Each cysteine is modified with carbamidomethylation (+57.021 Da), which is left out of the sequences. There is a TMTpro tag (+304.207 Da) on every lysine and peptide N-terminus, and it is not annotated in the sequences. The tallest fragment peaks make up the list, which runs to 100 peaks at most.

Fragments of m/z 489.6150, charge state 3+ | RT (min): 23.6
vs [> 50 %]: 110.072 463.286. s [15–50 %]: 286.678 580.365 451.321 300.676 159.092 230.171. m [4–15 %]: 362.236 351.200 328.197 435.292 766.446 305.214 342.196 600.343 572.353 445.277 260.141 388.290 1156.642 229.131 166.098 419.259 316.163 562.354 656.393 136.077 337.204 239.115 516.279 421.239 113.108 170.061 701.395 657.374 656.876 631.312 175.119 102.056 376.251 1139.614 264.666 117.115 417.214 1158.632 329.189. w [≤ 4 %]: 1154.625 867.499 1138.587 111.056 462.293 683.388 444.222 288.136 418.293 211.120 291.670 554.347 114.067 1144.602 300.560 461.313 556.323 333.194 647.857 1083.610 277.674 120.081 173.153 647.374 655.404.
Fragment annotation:
| m/z | ion |
|---|---|
| 451.321 | y1+ +K |
| 580.365 | y2+ +E |
| 766.446 | y3+ +W |
| 867.499 | y4+ +T |
| 362.236 | b1+ +G |
| 463.286 | b2+ +T |
| 600.343 | b3+ +H |
| 300.676 | b3++ |
| 701.395 | b4+ +T |
| 351.200 | b4++ |
| 562.354 | y2-H2O+ |
| 445.277 | b2-H2O+ |
| 291.670 | b3-H2O++ |
| 683.388 | b4-H2O+ |
| 342.196 | b4-H2O++ |
| 435.292 | a2+ |
| 572.353 | a3+ |
| 211.120 | TH-CO internal |
| 239.115 | TH internal |
| 260.141 | TW-CO internal |
| 288.136 | TW internal |
| 102.056 | imm E |
| 110.072 | imm H |
| 159.092 | imm W |
| 305.214 | intact tag |
Candidate: GTHTWEK
ID confidence: almost certain, 99%
Mods: only the fixed ones; Elemental formula: C54[13C]14H105N13[15N]4O18; Calculated monoisotopic mass: 1465.8175 Da; Share of listed intensity explained: 62%; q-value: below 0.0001; Source protein: Ubiquinone biosynthesis O-methyltransferase, mitochondrial (Coq3, Q8BMS4); Position in protein: 278-284

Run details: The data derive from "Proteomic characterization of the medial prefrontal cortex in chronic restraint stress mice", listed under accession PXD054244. Sample from Mus musculus. Sample conditions: material: medial prefrontal cortex. Protein digestion was performed with trypsin. The instrument was Orbitrap Fusion Lumos.